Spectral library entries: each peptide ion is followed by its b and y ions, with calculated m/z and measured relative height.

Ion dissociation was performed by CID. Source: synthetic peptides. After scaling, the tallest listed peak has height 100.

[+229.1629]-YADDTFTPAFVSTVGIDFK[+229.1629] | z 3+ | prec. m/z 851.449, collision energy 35
pico 808.477 intens. 100 (y5)
pico 638.371 intens. 66 (y3)
pico 1043.488 intens. 52 (b7)
pico 523.344 intens. 36 (y2)
pico 751.455 intens. 36 (y4)
pico 376.276 intens. 33 (y1)
pico 805.953 intens. 29 (y13^2)
pico 1045.038 intens. 28 (y17^2)
pico 942.441 intens. 19 (b6)
pico 907.545 intens. 17 (y6)
pico 1008.593 intens. 13 (y7)
pico 795.372 intens. 12 (b5)
pico 1211.578 intens. 12 (b9)
pico 1457.715 intens. 9 (b11)
pico 755.429 intens. 8 (y12^2)
pico 1095.625 intens. 8 (y8)
pico 1544.747 intens. 8 (b12)
pico 504.800 intens. 7 (y7^2)
pico 671.384 intens. 7 (y10^2)
pico 987.525 intens. 7 (y16^2)
pico 548.316 intens. 6 (y8^2)
pico 694.325 intens. 6 (b4)
pico 1358.647 intens. 6 (b10)
pico 597.850 intens. 4 (y9^2)
pico 1080.557 intens. 4 (y18^2)
pico 579.298 intens. 3 (b3)
pico 879.487 intens. 3 (y14^2)
pico 1194.693 intens. 3 (y9)
pico 393.234 intens. 2 (b1)
pico 464.271 intens. 2 (b2)
pico 1140.541 intens. 2 (b8)
pico 1341.762 intens. 2 (y10)
pico 454.276 intens. 1 (y6^2)
pico 930.011 intens. 1 (y15^2)

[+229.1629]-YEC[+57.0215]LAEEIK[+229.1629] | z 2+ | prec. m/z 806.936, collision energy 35
pico 1124.513 intens. 100 (b7)
pico 489.360 intens. 69 (y2)
pico 995.471 intens. 66 (b6)
pico 376.276 intens. 65 (y1)
pico 1091.597 intens. 64 (y7)
pico 618.402 intens. 57 (y3)
pico 522.276 intens. 55 (b2)
pico 1237.597 intens. 55 (b8)
pico 866.428 intens. 51 (b5)
pico 818.482 intens. 50 (y5)
pico 1220.639 intens. 47 (y8)
pico 682.307 intens. 46 (b3)
pico 747.445 intens. 46 (y4)
pico 795.391 intens. 40 (b4)
pico 931.566 intens. 33 (y6)
pico 393.234 intens. 29 (b1)

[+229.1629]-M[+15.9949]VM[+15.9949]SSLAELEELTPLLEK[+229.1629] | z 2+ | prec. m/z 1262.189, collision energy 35
pico 828.539 intens. 100 (y5)
pico 929.587 intens. 46 (y6)
pico 1042.671 intens. 23 (y7)
pico 1171.714 intens. 23 (y8)
pico 1300.756 intens. 23 (y9)
pico 1413.840 intens. 23 (y10)
pico 1613.920 intens. 23 (y12)
pico 1695.838 intens. 23 (b13)
pico 505.318 intens. 15 (y2)
pico 618.402 intens. 15 (y3)
pico 1110.537 intens. 15 (b8)
pico 1481.707 intens. 15 (b11)
pico 1542.883 intens. 15 (y11)
pico 1594.791 intens. 15 (b12)
pico 376.276 intens. 8 (y1)
pico 981.495 intens. 8 (b7)
pico 1223.621 intens. 8 (b9)
pico 1352.664 intens. 8 (b10)

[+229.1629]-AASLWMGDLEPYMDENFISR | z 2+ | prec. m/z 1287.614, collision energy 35
pico 1061.529 intens. 100 (b8)
pico 1271.573 intens. 73 (y10)
pico 1513.699 intens. 57 (y12)
pico 1303.655 intens. 48 (b10)
pico 765.389 intens. 35 (y6)
pico 758.440 intens. 33 (b5)
pico 1685.748 intens. 29 (y14)
pico 889.480 intens. 27 (b6)
pico 572.361 intens. 25 (b4)
pico 1174.520 intens. 24 (y9)
pico 1809.839 intens. 19 (b14)
pico 1816.788 intens. 17 (y15)
pico 636.346 intens. 15 (y5)
pico 1400.708 intens. 15 (b11)
pico 459.276 intens. 12 (b3)
pico 880.416 intens. 9 (y7)
pico 1011.456 intens. 8 (y8)
pico 946.502 intens. 7 (b7)
pico 1628.726 intens. 7 (y13)
pico 1938.881 intens. 7 (b15)
pico 1563.771 intens. 5 (b12)
pico 1694.812 intens. 4 (b13)
pico 372.244 intens. 2 (b2)
pico 522.303 intens. 2 (y4)
pico 757.353 intens. 2 (y12^2)

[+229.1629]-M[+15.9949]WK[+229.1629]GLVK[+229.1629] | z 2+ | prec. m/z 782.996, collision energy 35
pico 376.276 intens. 100 (y1)
pico 1189.717 intens. 81 (b6)
pico 594.897 intens. 70 (y6^2)
pico 645.450 intens. 54 (y4)
pico 1188.787 intens. 43 (y6)
pico 475.344 intens. 37 (y2)
pico 920.543 intens. 33 (b3)
pico 377.206 intens. 25 (b1)
pico 563.285 intens. 24 (b2)
pico 1090.648 intens. 23 (b5)
pico 1002.708 intens. 15 (y5)
pico 545.828 intens. 11 (b5^2)
pico 588.428 intens. 8 (y3)
pico 501.857 intens. 4 (y5^2)
pico 977.564 intens. 4 (b4)

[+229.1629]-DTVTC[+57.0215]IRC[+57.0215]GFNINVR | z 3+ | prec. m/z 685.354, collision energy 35
pico 890.937 intens. 100 (b13^2)
pico 855.432 intens. 96 (y14^2)
pico 777.374 intens. 78 (b11^2)
pico 940.471 intens. 52 (b14^2)
pico 819.447 intens. 36 (y7)
pico 833.916 intens. 32 (b12^2)
pico 345.197 intens. 30 (b1)
pico 979.478 intens. 30 (y8)
pico 646.361 intens. 28 (b4)
pico 646.818 intens. 26 (b9^2)
pico 538.292 intens. 23 (b7^2)
pico 720.352 intens. 23 (b10^2)
pico 806.392 intens. 22 (b5)
pico 545.313 intens. 16 (b3)
pico 615.357 intens. 14 (y5)
pico 755.374 intens. 14 (y12^2)
pico 762.426 intens. 14 (y6)
pico 618.307 intens. 13 (b8^2)
pico 804.909 intens. 13 (y13^2)
pico 446.245 intens. 10 (b2)
pico 919.476 intens. 10 (b6)
pico 501.314 intens. 9 (y4)
pico 624.835 intens. 9 (y10^2)
pico 568.293 intens. 6 (y9^2)
pico 704.850 intens. 6 (y11^2)
pico 274.187 intens. 4 (y2)
pico 388.230 intens. 4 (y3)
pico 490.243 intens. 3 (y8^2)

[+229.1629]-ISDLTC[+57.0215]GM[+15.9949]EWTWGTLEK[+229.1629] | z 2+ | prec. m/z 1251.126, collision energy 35
pico 1063.599 intens. 100 (y7)
pico 545.313 intens. 86 (b3)
pico 776.472 intens. 86 (y5)
pico 962.551 intens. 57 (y6)
pico 376.276 intens. 43 (y1)
pico 919.476 intens. 43 (b6)
pico 618.402 intens. 29 (y3)
pico 658.397 intens. 29 (b4)
pico 719.450 intens. 29 (y4)
pico 759.445 intens. 29 (b5)
pico 1378.720 intens. 29 (y9)
pico 1438.654 intens. 29 (b10)
pico 1582.777 intens. 29 (y11)
pico 1956.940 intens. 29 (y14)
pico 505.318 intens. 14 (y2)
pico 976.497 intens. 14 (b7)
pico 1123.532 intens. 14 (b8)
pico 1539.702 intens. 14 (b11)

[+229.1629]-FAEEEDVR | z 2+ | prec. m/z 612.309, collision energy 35
pico 950.430 intens. 100 (b6)
pico 274.187 intens. 58 (y2)
pico 577.318 intens. 5 (b3)
pico 706.361 intens. 5 (b4)
pico 835.404 intens. 4 (b5)
pico 647.299 intens. 3 (y5)
pico 1049.499 intens. 3 (b7)
pico 377.239 intens. 2 (b1)
pico 389.214 intens. 2 (y3)
pico 448.276 intens. 2 (b2)
pico 518.257 intens. 2 (y4)
pico 847.379 intens. 2 (y7)
pico 175.119 intens. 1 (y1)